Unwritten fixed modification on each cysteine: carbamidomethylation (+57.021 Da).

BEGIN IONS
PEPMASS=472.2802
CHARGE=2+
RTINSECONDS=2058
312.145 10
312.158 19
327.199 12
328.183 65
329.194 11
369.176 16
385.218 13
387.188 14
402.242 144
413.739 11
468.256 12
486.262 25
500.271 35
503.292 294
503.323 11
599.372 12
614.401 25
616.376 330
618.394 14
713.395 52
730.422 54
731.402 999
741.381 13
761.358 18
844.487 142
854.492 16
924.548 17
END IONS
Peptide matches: {"VIN[Deamidated]LTGLGR": "secure"}
Mods: deamidation on N3; Theoretical neutral mass: 942.5498 Da; Error: -4.2 ppm; Backbone bonds with an ion: 5 of 8; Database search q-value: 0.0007; Protein: TonB-dependent receptor (CCNA_02910, A0A0H3CBS1); Taxon: Caulobacter vibrioides; Residues whose order the peaks leave open: G6-R9
Assigned peaks: y4 (402.242), y5 (503.292), y6 (616.376), y7 (731.402), y8 (844.487), b3 (328.183), y4-NH3 (385.218), y5-NH3 (486.262), y7-H2O (713.395), y8-H2O++ (413.739), internal N[Deamidated]LTG (387.188)

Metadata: The sample analysed here came from Caulobacter vibrioides NA1000. Sample details: strain: NA1000; medium: PYE. The digest was prepared with trypsin. The instrument used was timsTOF Pro.